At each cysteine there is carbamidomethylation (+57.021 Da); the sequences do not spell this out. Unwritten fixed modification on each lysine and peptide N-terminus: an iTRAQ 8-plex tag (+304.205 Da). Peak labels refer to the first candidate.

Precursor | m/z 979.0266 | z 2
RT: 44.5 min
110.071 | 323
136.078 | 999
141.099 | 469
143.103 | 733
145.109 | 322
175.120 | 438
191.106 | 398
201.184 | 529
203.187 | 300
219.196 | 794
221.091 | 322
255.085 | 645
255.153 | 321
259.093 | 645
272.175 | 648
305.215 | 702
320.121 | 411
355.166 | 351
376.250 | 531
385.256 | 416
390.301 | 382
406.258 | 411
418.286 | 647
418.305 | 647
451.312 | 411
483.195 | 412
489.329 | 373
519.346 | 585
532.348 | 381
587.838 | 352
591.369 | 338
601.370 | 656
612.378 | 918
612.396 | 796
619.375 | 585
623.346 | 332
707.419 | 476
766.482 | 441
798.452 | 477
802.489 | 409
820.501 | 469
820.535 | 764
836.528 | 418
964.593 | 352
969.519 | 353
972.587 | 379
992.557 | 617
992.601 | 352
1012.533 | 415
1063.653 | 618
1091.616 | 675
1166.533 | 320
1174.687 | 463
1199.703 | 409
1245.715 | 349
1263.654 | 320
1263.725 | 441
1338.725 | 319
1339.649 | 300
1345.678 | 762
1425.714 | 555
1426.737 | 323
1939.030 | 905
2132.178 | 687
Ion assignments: 175.12 y1; 272.18 y2; 385.26 y3; 612.38 y5; 798.45 y7; 1425.71 y12; 418.31 b1; 532.35 b2; 619.38 b3; 1012.53 b6; 1345.68 b9; 601.37 b3-H2O; 390.30 a1; 136.08 imm(Y); 305.22 intact tag
First choice: INSYTEFADNILPR
Confidence in the match: 99%
Other possibilities: none
Modified residues: only the fixed ones | Backbone bonds with an ion: 9 of 13 | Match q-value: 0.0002 | Measured neutral mass: 1956.039 Da

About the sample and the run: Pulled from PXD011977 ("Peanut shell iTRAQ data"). Material from Arachis hypogaea was analysed. Recorded for this sample: run type: fraction series; material: shell; extract: high-pH reversed-phase peptide fraction; itraq channels: mixed treatment conditions. The sample was digested using trypsin. For these measurements the instrument was TripleTOF 5600.